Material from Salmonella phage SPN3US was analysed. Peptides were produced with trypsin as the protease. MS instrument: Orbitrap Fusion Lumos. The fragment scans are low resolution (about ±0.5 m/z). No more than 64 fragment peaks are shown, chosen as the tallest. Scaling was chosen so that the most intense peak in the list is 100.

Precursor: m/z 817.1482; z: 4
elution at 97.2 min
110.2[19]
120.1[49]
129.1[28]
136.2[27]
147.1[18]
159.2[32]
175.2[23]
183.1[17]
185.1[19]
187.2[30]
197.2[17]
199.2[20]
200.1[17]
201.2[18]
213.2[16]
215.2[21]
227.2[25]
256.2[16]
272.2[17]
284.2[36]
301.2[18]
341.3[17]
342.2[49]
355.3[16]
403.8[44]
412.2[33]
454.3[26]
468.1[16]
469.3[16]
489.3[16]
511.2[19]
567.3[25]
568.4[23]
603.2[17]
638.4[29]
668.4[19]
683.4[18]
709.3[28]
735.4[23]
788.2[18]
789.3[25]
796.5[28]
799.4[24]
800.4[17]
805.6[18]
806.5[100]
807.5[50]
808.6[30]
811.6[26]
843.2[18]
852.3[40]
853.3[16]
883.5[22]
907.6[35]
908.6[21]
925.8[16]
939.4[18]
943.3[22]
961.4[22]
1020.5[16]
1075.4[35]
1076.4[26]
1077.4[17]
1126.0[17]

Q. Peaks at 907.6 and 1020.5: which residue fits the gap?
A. Measured gap 112.9 versus residue mass 113.1: a match to leucine or isoleucine (L/I).

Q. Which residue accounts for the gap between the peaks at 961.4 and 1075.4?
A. gap=114.0; residue=asparagine (N); residue mass=114.0

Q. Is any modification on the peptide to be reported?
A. No.

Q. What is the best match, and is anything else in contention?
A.
#1 MELHSDTFNPEDFPWQGLTLTPAAAAHIR (99%)

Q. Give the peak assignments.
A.
  110.2 Imm-H
  120.1 Imm-F
  159.2 Imm-W
  175.2 y1
  213.2 y3^2
  256.2 b4^2
  284.2 y5^2
  355.3 y7^2
  403.8 y8^2
  454.3 y9^2
  511.2 b4
  567.3 y5
  638.4 y6
  709.3 y7
  806.5 y8
  807.5 y8 13C
  852.3 y16^2
  907.6 y9
  908.6 y9 13C
  925.8 y17^2
  961.4 b8
  1020.5 y10
  1075.4 b9
  1076.4 b9 13C

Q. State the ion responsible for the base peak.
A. m/z 806.5 is labelled y8, which refers to the last 8 residues (PAAAAHIR), charge 1+.

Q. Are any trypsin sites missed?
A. No.

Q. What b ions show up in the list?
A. b4, b8 and b9.

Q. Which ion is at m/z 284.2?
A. m/z 284.2 represents y5^2, namely the last 5 residues (AAHIR), charge 2+.